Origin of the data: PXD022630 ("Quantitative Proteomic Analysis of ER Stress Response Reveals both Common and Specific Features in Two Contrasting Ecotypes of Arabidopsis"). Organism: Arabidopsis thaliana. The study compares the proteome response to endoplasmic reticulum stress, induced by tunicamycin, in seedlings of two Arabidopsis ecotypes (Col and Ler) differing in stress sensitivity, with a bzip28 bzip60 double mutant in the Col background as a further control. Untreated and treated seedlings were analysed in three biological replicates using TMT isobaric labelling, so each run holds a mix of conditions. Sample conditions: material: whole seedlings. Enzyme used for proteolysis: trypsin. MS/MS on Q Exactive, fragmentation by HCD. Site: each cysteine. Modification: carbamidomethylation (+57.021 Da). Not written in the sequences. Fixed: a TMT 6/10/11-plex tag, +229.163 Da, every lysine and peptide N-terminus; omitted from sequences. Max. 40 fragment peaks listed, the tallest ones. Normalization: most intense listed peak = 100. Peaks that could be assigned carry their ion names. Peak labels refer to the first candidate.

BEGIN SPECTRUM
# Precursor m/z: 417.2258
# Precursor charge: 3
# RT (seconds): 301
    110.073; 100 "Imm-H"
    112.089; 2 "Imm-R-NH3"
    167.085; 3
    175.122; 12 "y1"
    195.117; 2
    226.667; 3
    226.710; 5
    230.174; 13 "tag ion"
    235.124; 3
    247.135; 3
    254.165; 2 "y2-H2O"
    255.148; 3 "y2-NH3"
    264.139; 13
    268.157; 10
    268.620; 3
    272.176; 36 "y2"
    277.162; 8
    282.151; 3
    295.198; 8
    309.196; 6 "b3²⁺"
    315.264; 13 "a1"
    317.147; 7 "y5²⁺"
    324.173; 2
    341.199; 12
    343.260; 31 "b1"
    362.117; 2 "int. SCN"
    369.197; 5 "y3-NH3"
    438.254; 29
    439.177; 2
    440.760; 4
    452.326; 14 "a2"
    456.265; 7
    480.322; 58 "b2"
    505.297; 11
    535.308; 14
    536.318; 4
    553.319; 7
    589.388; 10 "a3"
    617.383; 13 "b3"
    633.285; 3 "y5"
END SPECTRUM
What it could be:
* LHHSCNPR, probability 99%
Mods: only the fixed ones; Chemical formula: C49[13C]4H85N18[15N]O14S; Monoisotopic mass: 1248.6349 Da; Bond coverage: 5 of 7; Precursor neutral mass: 1248.656 Da